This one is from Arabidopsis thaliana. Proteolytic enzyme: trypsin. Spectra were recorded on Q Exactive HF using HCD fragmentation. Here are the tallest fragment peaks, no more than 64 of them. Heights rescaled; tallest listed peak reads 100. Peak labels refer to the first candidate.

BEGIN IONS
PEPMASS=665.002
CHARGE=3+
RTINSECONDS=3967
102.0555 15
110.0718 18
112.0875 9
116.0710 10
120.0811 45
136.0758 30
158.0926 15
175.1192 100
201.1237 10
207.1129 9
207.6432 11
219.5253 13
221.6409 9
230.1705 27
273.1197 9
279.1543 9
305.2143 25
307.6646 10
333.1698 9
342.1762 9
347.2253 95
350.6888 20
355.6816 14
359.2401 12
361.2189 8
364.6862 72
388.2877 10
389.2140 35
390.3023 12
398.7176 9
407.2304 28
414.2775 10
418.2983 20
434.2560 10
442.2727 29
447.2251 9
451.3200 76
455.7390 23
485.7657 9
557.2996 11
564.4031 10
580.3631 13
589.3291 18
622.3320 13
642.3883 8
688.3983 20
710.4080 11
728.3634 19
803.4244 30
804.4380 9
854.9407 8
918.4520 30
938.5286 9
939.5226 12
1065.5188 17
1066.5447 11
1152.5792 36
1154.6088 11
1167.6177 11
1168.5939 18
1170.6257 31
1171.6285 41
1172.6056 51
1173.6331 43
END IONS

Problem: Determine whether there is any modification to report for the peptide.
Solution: Yes, it has a TMTpro tag on the N-terminus and deamidation on N2.

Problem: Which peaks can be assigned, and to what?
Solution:
  102.0555 E immonium
  110.0718 H immonium
  112.0875 R-NH3 immonium
  120.0811 F immonium
  158.0926 y1-NH3
  175.1192 y1
  221.6409 b1++
  279.1543 b2++
  305.2143 whole tag
  307.6646 b3++
  355.6816 b4-H2O++
  359.2401 y3
  364.6862 b4++
  414.2775 a1
  442.2727 b1
  455.7390 b6-H2O++
  557.2996 b2
  589.3291 y5
  688.3983 y6
  728.3634 b4
  803.4244 y7
  918.4520 y8
  1065.5188 y9

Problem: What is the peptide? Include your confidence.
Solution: [TMTpro]-HN[Deamidated]GNISFDDVTEIAR
Confidence in the match: near certain
Other possibilities: n/a

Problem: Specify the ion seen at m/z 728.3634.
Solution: Assignment for m/z 728.3634: b4, i.e. the first 4 residues (HNGN), charge 1+.